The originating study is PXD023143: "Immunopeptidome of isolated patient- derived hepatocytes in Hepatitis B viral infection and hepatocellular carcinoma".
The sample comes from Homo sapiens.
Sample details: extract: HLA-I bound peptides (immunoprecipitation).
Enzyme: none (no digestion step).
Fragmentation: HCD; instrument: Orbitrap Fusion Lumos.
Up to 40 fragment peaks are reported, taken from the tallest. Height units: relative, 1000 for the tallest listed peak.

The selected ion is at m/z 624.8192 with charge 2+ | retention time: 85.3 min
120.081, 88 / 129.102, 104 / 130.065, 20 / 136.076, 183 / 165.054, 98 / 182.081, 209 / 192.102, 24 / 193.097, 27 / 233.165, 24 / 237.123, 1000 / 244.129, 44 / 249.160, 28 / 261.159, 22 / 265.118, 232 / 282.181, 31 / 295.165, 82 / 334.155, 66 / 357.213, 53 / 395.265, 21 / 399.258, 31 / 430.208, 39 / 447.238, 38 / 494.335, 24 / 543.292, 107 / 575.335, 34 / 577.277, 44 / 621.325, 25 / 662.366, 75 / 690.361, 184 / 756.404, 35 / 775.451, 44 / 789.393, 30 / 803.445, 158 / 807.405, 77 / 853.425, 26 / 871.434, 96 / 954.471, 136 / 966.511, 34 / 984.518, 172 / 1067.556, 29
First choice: TYIDKWFLY (secure)
Precursor error: +0.9 ppm
Species: Homo sapiens
Peak annotations: 182.081 -> y1, 295.165 -> y2, 756.404 -> y5, 871.434 -> y6, 984.518 -> y7, 265.118 -> b2, 621.325 -> b5, 807.405 -> b6, 954.471 -> b7, 1067.556 -> b8, 853.425 -> y6-H2O, 966.511 -> y7-H2O, 789.393 -> b6-H2O, 237.123 -> a2, 233.165 -> internal FL-CO, 244.129 -> internal DK, 261.159 -> internal FL, 334.155 -> internal WF, 357.213 -> internal IDK, 430.208 -> internal DKW, 447.238 -> internal WFL, 543.292 -> internal IDKW, 575.335 -> internal KWFL, 577.277 -> internal DKWF, 120.081 -> imm. F, 136.076 -> imm. Y